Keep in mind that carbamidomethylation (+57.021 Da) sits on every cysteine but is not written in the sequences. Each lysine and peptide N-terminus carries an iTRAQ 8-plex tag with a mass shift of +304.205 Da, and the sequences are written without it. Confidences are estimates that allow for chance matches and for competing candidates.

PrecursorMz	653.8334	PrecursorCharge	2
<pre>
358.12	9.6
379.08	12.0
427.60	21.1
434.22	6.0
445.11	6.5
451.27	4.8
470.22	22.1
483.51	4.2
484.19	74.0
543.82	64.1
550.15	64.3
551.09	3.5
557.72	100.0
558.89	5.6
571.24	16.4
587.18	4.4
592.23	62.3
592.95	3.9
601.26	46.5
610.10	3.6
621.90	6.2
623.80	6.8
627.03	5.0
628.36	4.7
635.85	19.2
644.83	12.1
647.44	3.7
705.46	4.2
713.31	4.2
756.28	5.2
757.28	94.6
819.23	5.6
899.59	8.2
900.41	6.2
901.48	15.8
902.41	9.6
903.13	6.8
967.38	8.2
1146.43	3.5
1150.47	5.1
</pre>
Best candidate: EHGEPLFSS
ID confidence: very high, 99%
Runners-up: none in contention
Modified residues: only the fixed ones
Molecular formula: C51[13C]7H87N14[15N]O19
Theoretical neutral mass: 1305.6508 Da
Mass error: +1.1 ppm
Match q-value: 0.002
Neutral mass: 1305.652 Da
Specificity: one end was not made by the enzyme
Peaks accounted for: 550.15 y5, 434.22 b1, 571.24 b2, 628.36 b3, 757.28 b4, 379.08 b4++, 427.60 b5++, 967.38 b6, 484.19 b6++, 557.72 b7++, 601.26 b8++, 610.10 b3-H2O, 644.83 parent-H2O++, 551.09 y5 isotope

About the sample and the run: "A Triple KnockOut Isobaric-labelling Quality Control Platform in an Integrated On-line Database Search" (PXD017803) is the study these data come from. The analysed material came from Saccharomyces cerevisiae. Yeast digests labelled with TMTpro following the SL-TMT protocol; analysed on Orbitrap Fusion/Fusion Lumos by real-time search SPS-MS3 or high-resolution MS2. Enzyme: trypsin. These are CID spectra. Fragment masses are of low resolution, good to about 0.5 m/z.